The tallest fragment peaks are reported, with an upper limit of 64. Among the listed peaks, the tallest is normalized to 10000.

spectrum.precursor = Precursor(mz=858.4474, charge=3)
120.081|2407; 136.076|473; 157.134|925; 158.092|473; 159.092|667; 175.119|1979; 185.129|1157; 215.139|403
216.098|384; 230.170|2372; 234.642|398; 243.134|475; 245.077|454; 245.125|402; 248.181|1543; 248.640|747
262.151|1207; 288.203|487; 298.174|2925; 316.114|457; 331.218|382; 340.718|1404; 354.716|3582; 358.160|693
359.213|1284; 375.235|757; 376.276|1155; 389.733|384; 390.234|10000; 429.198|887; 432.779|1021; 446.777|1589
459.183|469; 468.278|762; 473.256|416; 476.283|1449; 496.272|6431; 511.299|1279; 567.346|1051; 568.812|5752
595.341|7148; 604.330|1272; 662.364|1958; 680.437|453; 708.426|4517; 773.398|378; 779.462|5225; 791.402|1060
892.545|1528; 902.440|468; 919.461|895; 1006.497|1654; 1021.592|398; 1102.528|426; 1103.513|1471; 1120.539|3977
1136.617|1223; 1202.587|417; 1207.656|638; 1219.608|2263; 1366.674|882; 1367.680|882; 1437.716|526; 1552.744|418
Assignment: (tmt)-EHVIAIEDAFVNSQEWTLSR
Probability correct: 99%
Formula: C112[13C]4H178N29[15N]O36
Theoretical neutral mass: 2572.3125 Da
Matched intensity: 92%
Cleavages seen: 19 of 19
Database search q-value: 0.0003
Source protein: Arf-GAP with GTPase, ANK repeat and PH domain-containing protein 1 (AGAP1, Q9UPQ3)
Precursor neutral mass: 2572.320 Da
Fragment ions:
| m/z | ion |
|---|---|
| 120.081 | imm F |
| 157.134 | int(IA-CO) |
| 158.092 | y_1-NH3 |
| 159.092 | imm W |
| 175.119 | y_1 |
| 185.129 | int(IA) |
| 215.139 | int(TL) |
| 216.098 | int(SQ) |
| 230.170 | cleaved tag |
| 243.134 | int(IE) |
| 245.077 | int(ED) |
| 245.125 | y_2-NH3 |
| 248.640 | b_2^2 |
| 262.151 | y_2 |
| 298.174 | b_3^2 |
| 316.114 | int(EDA) |
| 331.218 | a_1 |
| 354.716 | b_4^2 |
| 358.160 | int(IED) |
| 359.213 | b_1 |
| 375.235 | y_3 |
| 390.234 | b_5^2 |
| 429.198 | int(AIED) |
| 446.777 | b_6^2 |
| 459.183 | int(NSQE) |
| 468.278 | a_2 |
| 476.283 | y_4 |
| 496.272 | b_2 |
| 511.299 | b_7^2 |
| 567.346 | a_3 |
| 568.812 | b_8^2 |
| 595.341 | b_3 |
| 604.330 | b_9^2 |
| 662.364 | y_5 |
| 708.426 | b_4 |
| 773.398 | y_6-H2O |
| 779.462 | b_5 |
| 791.402 | y_6 |
| 892.545 | b_6 |
| 902.440 | y_7-NH3 |
| 919.461 | y_7 |
| 1006.497 | y_8 |
| 1021.592 | b_7 |
| 1102.528 | y_9-H2O |
| 1103.513 | y_9-NH3 |
| 1120.539 | y_9 |
| 1136.617 | b_8 |
| 1202.587 | y_10-NH3 |
| 1207.656 | b_9 |
| 1219.608 | y_10 |
| 1366.674 | y_11 |
| 1367.680 | y_11 13C |
| 1437.716 | y_12 |
| 1552.744 | y_13 |

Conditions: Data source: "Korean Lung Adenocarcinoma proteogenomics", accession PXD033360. Biological source: Homo sapiens. The sample: material: lung tissue; clinical group: never-smoker lung adenocarcinoma without EGFR or ALK alteration; extract: tryptic peptides, high-pH reversed-phase fraction, global proteome; fraction: 8. Proteolytic enzyme: trypsin. Instrument = Q Exactive; fragmentation = HCD.